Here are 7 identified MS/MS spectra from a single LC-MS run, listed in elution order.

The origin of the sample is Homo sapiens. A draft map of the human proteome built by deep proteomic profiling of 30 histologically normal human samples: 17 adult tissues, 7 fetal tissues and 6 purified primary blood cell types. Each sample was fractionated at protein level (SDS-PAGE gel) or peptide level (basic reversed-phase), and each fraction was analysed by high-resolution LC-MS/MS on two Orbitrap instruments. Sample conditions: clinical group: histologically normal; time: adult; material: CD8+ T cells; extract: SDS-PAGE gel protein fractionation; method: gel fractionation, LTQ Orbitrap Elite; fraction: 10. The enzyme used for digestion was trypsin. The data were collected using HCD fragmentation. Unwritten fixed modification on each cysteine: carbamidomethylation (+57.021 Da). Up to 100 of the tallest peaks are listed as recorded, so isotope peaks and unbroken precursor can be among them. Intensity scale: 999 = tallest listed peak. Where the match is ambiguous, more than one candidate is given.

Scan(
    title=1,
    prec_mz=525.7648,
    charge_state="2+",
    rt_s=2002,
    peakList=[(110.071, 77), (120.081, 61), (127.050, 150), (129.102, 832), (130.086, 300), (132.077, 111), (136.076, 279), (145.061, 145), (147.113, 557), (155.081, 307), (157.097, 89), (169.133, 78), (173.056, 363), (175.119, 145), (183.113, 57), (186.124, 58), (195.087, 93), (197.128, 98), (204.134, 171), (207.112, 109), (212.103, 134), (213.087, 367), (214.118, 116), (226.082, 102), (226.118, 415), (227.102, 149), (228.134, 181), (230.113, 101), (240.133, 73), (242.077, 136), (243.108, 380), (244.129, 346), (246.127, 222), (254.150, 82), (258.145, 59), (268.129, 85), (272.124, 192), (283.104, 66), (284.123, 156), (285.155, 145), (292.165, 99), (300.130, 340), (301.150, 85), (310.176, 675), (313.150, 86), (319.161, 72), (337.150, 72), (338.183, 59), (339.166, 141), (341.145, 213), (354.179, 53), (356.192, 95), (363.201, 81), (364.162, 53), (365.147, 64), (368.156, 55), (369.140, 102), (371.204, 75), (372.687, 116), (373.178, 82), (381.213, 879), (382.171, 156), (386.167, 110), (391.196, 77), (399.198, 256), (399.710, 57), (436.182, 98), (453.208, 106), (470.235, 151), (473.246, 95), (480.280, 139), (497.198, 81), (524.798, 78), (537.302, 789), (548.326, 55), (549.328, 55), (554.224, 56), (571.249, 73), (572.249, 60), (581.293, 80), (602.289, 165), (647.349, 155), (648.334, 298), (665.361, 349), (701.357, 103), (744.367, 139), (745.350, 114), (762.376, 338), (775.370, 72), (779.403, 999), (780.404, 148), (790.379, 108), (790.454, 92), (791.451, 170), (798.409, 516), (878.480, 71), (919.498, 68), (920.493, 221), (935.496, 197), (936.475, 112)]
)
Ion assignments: 147.113 y1 +K; 310.176 y2 +Y; 381.213 y3 +A; 480.280 y4 +V; 537.302 y5 +G; 665.361 y6 +Q; 779.403 y7 +N; 878.480 y8 +V; 935.496 y9 +G; 173.056 b2 +N(+0.98)G; 272.124 b3 +V; 386.167 b4 +N; 571.249 b6 +QG; 129.102 y1-H2O; 130.086 y1-NH3; 292.165 y2-H2O; 363.201 y3-H2O; 648.334 y6-NH3; 762.376 y7-NH3; 368.156 b4-H2O; 369.140 b4-NH3; 497.198 b5-NH3; 554.224 b6-NH3; 145.061 a2; 244.129 a3; 157.097 internal-GV; 186.124 internal-VN-CO; 214.118 internal-VN; 228.134 internal-GVA; 243.108 internal-NQ; 285.155 internal-QGV; 300.130 internal-NQG; 356.192 internal-QGVA; 391.196 internal-GVAY; 399.198 internal-GVNQ; 136.076 Y immonium; 780.404 y7 13C
Match: N(+0.98)GVNQGVAYK, confident
Residues the ladder does not order: none

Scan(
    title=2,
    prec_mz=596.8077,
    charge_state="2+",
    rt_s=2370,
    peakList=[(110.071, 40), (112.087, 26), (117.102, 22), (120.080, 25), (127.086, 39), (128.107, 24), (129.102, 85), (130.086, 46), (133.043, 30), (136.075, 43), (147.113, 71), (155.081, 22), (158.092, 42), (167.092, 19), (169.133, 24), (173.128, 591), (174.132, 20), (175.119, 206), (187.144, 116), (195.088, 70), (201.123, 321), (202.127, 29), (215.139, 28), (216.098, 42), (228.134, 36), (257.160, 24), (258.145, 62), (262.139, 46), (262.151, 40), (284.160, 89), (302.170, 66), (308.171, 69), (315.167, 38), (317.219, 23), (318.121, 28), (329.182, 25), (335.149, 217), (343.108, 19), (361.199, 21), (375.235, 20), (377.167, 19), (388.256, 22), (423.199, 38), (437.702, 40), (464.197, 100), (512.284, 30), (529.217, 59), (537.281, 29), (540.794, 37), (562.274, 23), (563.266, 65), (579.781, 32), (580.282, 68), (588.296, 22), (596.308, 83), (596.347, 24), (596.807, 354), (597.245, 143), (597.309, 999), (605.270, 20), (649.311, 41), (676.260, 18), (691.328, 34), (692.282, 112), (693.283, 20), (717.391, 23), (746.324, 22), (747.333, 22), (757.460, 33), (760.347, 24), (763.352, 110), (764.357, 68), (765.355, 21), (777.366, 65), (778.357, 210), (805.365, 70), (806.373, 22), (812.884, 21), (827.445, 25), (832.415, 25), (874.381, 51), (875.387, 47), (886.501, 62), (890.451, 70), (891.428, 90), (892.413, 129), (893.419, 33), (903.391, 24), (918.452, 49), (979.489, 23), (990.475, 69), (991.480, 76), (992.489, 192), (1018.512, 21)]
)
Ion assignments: 147.113 y1 +K; 262.139 y2 +N(+0.98); 377.167 y3 +D; 464.197 y4 +S; 563.266 y5 +V; 691.328 y6 +Q; 778.357 y7 +S; 992.489 y9 +TI; 201.123 b2 +TV; 302.170 b3 +T; 129.102 y1-H2O; 130.086 y1-NH3; 760.347 y7-H2O; 537.281 y10-H2O²⁺; 284.160 b3-H2O; 173.128 a2; 588.296 parent-NH3²⁺; 596.807 parent²⁺; 315.167 internal-SQV; 329.182 internal-ISQ; 174.132 a2 13C; 202.127 b2 13C
Match: TVTISQVSDN(+0.98)K, confident
Residues the ladder does not order: T1-V2

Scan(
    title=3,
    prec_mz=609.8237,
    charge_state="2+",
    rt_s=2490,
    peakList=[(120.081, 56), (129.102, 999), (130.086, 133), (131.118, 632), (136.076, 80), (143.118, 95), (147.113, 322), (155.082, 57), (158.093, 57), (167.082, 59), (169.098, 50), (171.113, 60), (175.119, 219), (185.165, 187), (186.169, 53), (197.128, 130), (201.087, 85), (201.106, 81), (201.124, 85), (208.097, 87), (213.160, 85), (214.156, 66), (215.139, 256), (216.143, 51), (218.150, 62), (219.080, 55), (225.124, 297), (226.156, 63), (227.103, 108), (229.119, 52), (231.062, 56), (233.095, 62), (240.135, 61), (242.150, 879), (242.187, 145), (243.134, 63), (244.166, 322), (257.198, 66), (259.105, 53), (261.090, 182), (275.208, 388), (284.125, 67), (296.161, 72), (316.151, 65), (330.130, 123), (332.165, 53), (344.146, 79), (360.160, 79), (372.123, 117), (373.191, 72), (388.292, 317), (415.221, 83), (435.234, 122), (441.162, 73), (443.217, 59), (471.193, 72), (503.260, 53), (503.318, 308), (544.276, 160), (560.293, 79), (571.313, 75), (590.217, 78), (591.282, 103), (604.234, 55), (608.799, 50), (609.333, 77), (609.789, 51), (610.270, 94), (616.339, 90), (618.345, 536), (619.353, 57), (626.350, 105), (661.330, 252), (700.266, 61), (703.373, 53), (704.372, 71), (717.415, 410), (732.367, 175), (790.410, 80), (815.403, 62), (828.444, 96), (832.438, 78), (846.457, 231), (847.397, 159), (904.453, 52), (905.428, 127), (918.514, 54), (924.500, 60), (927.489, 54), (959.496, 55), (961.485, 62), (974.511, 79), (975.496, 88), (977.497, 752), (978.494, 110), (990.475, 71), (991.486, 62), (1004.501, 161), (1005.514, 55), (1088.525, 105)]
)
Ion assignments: 147.113 y1 +K; 275.208 y2 +K; 388.292 y3 +I; 503.318 y4 +D; 618.345 y5 +N(+0.98); 717.415 y6 +V; 846.457 y7 +E; 977.497 y8 +M; 242.150 b2 +LQ; 373.191 b3 +M; 129.102 y1-H2O; 130.086 y1-NH3; 257.198 y2-H2O; 828.444 y7-H2O; 415.221 y7-NH3²⁺; 959.496 y8-H2O; 1088.525 y9-NH3; 544.276 y9-H2O²⁺; 225.124 b2-NH3; 214.156 a2; 330.130 internal-VN(+0.98)D; 344.146 internal-EVN(+0.98); 360.160 internal-MEV; 443.217 internal-VN(+0.98)DI; 619.353 y5 13C; 978.494 y8 13C
Match: LQMEVN(+0.98)DIKK, confident
Residues the ladder does not order: L1-Q2

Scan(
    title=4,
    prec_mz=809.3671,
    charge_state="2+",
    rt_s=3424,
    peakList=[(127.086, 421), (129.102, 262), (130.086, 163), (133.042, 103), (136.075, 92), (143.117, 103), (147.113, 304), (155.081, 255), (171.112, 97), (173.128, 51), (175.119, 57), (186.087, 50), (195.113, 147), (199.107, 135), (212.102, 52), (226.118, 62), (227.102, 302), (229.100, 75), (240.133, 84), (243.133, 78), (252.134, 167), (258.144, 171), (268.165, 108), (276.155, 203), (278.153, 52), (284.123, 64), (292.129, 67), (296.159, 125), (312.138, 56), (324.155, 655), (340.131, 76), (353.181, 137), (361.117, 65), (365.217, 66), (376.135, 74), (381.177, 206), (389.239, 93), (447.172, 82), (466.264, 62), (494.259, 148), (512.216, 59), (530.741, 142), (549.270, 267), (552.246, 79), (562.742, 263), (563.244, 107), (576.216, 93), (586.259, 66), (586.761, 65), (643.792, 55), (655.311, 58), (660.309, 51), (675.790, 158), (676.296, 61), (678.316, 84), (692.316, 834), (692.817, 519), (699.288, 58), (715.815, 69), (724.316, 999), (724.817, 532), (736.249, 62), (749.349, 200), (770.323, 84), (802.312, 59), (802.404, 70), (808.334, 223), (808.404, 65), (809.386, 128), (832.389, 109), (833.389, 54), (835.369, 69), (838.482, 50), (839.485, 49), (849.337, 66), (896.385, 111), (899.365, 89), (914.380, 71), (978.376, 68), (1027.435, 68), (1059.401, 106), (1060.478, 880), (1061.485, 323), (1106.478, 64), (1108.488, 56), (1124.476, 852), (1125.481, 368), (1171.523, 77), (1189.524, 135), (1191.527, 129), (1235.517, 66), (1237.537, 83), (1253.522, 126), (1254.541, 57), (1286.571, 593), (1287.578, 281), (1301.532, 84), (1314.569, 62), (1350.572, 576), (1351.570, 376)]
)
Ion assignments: 147.113 y1 +K; 276.155 y2 +E; 389.239 y3 +L; 549.270 y4 +C; 678.316 y5 +E; 749.349 y6 +A; 896.385 y7 +M(+15.99); 1124.476 y9 +PM; 562.742 y9²⁺; 1253.522 y10 +E; 1350.572 y11 +P; 675.790 y11²⁺; 724.316 y12²⁺ +P; 171.112 b2 +LG; 268.165 b3 +P; 365.217 b4 +P; 494.259 b5 +E; 129.102 y1-H2O; 130.086 y1-NH3; 258.144 y2-H2O; 832.389 y7-CH4SO; 1060.478 y9-CH4SO; 530.741 y9-CH4SO²⁺; 1189.524 y10-CH4SO; 1235.517 y10-H2O; 1286.571 y11-CH4SO; 643.792 y11-CH4SO²⁺; 692.316 y12-CH4SO²⁺; 143.117 a2; 466.264 a5; 252.134 internal-GPP; 324.155 internal-PPE; 361.117 internal-AEC; 376.135 internal-PMM(+15.99); 381.177 internal-GPPE; 447.172 internal-PMM(+15.99)A; 552.246 internal-PPEPM; 576.216 internal-PMM(+15.99)AE; 736.249 internal-PMM(+15.99)AEC; 133.042 C(cam) immonium; 563.244 y9²⁺ 13C; 676.296 y11²⁺ 13C; 692.817 y12-CH4SO²⁺ 13C; 724.817 y12²⁺ 13C; 833.389 y7-CH4SO 13C; 1061.485 y9-CH4SO 13C; 1125.481 y9 13C; 1287.578 y11-CH4SO 13C; 1351.570 y11 13C
Match: LGPPEPMM(+15.99)AECLEK, probable
Residues the ladder does not order: L1-G2, P6-M7

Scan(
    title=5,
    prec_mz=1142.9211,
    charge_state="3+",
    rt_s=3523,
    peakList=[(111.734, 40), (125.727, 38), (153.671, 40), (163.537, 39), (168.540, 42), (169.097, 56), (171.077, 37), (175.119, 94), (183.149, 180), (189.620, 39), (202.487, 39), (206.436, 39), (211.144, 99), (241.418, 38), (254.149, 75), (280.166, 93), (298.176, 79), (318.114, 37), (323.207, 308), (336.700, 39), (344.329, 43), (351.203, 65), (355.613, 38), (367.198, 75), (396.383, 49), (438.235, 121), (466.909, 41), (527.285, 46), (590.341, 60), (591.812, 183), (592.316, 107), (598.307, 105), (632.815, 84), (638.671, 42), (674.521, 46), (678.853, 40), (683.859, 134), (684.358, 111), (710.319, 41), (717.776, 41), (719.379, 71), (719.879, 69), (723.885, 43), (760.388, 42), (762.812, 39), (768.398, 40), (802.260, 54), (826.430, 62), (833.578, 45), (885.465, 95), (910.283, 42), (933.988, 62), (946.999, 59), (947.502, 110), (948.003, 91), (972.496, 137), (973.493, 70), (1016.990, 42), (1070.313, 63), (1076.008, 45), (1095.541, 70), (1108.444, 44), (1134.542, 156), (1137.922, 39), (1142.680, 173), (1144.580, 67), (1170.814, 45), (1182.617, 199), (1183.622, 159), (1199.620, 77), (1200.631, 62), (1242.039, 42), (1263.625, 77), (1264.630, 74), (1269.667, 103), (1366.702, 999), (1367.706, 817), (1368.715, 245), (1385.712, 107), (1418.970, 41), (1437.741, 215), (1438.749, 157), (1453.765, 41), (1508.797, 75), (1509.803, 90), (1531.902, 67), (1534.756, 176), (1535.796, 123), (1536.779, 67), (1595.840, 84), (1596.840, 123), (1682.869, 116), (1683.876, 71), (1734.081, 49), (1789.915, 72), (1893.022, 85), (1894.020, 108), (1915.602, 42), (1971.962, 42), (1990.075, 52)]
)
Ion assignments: 175.119 y1 +R; 598.307 y6; 885.465 y9 +SSL; 972.496 y10 +S; 1182.617 y12 +PL; 591.812 y12²⁺; 1269.667 y13 +S; 683.859 y14²⁺ +P; 1437.741 y15 +A; 719.379 y15²⁺; 1508.797 y16 +A; 1595.840 y17 +S; 1682.869 y18 +S; 1893.022 y20 +PL; 946.999 y20²⁺; 1366.702 b16; 1534.756 b18 +PA; 254.149 b3-H2O; 351.203 b4-H2O; 1971.962 b23-H2O; 280.166 internal-SLP-H2O; 298.176 internal-SLP; 323.207 internal-PPK; 527.285 internal-PLSSAA; 592.316 y12²⁺ 13C; 684.358 y14²⁺ 13C; 719.879 y15²⁺ 13C; 947.502 y20²⁺ 13C; 948.003 y20²⁺ 13C2; 973.493 y10 13C; 1183.622 y12 13C; 1367.706 b16 13C; 1368.715 b16 13C2; 1438.749 y15 13C; 1509.803 y16 13C; 1596.840 y17 13C; 1683.876 y18 13C; 1894.020 y20 13C
Match: ASLPPKPGTM(+15.99)AAGGGGPAPLSSAAPSPLSSSLGTAGHR, probable
Residues the ladder does not order: A1-G16, P17-A18, P19-L20, P27-L28, S30-L32, G33-H37

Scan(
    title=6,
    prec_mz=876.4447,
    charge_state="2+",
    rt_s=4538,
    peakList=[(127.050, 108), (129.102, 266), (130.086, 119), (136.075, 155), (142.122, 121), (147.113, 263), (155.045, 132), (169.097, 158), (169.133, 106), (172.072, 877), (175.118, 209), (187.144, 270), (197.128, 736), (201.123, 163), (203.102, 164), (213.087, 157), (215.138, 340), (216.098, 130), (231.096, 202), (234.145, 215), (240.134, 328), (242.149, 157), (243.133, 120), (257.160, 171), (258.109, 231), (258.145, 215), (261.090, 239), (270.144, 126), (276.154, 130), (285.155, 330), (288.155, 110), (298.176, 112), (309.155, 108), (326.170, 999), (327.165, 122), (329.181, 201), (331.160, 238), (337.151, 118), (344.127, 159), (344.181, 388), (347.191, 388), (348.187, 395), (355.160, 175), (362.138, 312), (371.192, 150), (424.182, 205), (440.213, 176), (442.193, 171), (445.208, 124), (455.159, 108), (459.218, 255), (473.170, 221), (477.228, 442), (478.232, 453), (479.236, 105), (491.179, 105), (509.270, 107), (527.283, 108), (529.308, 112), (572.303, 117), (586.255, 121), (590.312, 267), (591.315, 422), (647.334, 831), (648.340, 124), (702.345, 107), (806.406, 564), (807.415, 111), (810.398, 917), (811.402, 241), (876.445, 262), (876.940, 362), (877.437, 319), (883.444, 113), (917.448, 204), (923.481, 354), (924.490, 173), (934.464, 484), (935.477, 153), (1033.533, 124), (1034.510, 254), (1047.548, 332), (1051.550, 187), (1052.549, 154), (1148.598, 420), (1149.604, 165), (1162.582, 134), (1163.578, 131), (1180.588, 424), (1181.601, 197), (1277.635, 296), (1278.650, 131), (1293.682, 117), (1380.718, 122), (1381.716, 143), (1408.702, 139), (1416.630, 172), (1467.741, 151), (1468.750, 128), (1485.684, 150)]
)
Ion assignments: 147.113 y1 +K; 234.145 y2 +S; 348.187 y3 +N; 477.228 y4 +E; 590.312 y5 +L; 647.334 y6 +G; 810.398 y7 +Y; 923.481 y8 +I; 1051.550 y9 +Q; 1180.588 y10 +E; 1293.682 y11 +L; 1380.718 y12 +S; 1467.741 y13 +S; 172.072 b2 +GN; 285.155 b3 +L; 459.218 b5 +SS; 572.303 b6 +L; 1162.582 b11; 129.102 y1-H2O; 130.086 y1-NH3; 331.160 y3-NH3; 1033.533 y9-H2O; 1034.510 y9-NH3; 155.045 b2-NH3; 355.160 b4-NH3; 442.193 b5-NH3; 257.160 a3; 876.445 parent²⁺; 270.144 internal-LSS-H2O; 288.155 internal-LSS; 371.192 internal-LEQ; 136.075 Y immonium; 648.340 y6 13C; 811.402 y7 13C; 876.940 parent²⁺ 13C; 877.437 parent²⁺ 13C2; 924.490 y8 13C; 1052.549 y9 13C; 1163.578 b11 13C; 1381.716 y12 13C; 1468.750 y13 13C
Match: GNLSSLEQIYGLENSK, confident
Residues the ladder does not order: G1-N2

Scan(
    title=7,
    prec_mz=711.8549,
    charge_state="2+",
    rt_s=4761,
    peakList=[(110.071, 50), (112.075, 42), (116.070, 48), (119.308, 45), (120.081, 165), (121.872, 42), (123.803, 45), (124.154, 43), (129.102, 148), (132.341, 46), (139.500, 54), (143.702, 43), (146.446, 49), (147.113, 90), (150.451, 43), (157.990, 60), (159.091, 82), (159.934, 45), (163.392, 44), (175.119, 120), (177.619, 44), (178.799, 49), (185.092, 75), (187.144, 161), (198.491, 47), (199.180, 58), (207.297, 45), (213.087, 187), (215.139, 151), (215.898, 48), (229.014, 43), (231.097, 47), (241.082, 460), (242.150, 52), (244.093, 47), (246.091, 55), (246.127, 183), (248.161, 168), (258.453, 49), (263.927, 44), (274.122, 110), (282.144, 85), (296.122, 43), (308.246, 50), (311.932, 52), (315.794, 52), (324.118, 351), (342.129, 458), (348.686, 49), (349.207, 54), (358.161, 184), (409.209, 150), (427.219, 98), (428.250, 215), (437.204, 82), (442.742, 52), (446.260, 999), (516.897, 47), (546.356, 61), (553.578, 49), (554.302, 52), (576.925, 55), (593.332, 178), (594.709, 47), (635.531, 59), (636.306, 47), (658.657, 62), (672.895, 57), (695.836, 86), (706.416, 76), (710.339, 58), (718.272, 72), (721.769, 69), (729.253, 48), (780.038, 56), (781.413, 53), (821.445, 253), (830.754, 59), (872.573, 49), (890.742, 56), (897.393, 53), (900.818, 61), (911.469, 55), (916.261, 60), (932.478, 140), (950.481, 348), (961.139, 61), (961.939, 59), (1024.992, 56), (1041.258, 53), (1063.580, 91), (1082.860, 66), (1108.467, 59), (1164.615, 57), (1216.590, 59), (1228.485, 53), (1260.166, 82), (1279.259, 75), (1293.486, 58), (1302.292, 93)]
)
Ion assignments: 147.113 y1 +K; 248.161 y2 +T; 349.207 y3 +T; 446.260 y4 +P; 593.332 y5 +F; 706.416 y6 +L; 821.445 y7 +D; 950.481 y8 +E; 1063.580 y9 +L; 1164.615 y10 +T; 129.102 y1-H2O; 428.250 y4-H2O; 932.478 y8-H2O; 241.082 b2-H2O; 342.129 b3-H2O; 116.070 a1; 231.097 a2; 358.161 internal-LED; 120.081 F immonium
Match: (+42.01)-TDTLEDLFPTTK, confident
Residues the ladder does not order: T1-D2